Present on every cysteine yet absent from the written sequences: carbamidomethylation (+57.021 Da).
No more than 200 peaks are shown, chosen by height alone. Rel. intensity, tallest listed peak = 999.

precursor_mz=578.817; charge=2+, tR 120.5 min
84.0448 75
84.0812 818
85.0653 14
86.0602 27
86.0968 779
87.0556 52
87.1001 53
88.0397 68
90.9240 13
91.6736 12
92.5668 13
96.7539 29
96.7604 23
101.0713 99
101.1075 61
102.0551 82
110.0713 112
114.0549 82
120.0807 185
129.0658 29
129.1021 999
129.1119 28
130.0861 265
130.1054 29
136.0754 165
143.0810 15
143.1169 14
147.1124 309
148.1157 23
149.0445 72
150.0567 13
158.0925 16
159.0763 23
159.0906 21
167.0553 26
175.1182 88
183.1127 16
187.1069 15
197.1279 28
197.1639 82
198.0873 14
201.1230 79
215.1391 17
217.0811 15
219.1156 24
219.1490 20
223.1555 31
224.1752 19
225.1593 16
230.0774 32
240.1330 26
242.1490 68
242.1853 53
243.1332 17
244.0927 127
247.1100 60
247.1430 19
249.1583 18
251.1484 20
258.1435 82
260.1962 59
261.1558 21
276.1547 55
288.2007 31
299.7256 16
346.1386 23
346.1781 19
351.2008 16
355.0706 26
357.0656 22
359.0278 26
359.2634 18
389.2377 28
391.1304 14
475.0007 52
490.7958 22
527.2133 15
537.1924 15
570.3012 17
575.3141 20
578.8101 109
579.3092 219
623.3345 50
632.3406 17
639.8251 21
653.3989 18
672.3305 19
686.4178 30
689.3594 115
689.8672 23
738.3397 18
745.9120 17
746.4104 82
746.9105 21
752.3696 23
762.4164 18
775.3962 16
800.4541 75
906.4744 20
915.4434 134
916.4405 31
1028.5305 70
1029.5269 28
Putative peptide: KLYESFLEK, almost certain
Mods: none | Elemental formula: C55H85N11O16 | Monoisotopic mass: 1155.6176 Da | Bond coverage: 6 of 8
Fragment assignments: 84.0448: imm E-H2O, 84.0812: imm K-NH3, 86.0968: imm L/I, 87.1001: imm L/I iso1, 101.1075: a1, 102.0551: imm E, 120.0807: imm F, 129.1021: y1-H2O, 130.0861: y1-NH3, 130.1054: y1-H2O iso1, 136.0754: imm Y, 147.1124: y1, 148.1157: y1 iso1, 224.1752: b2-H2O, 225.1593: b2-NH3, 242.1853: b2, 258.1435: y2-H2O, 276.1547: y2, 389.2377: y3, 527.2133: internal YESF, 570.3012: p-NH3²⁺, 578.8101: p²⁺, 623.3345: y5, 915.4434: y7, 916.4405: y7 iso1, 1028.5305: y8, 1029.5269: y8 iso1

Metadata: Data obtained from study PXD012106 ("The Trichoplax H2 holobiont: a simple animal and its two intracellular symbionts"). The sample material stems from Trichoplax sp. H2. Sample conditions: material: whole animals. Protease for the digest: trypsin. Fragmentation by HCD; spectra measured on Q Exactive.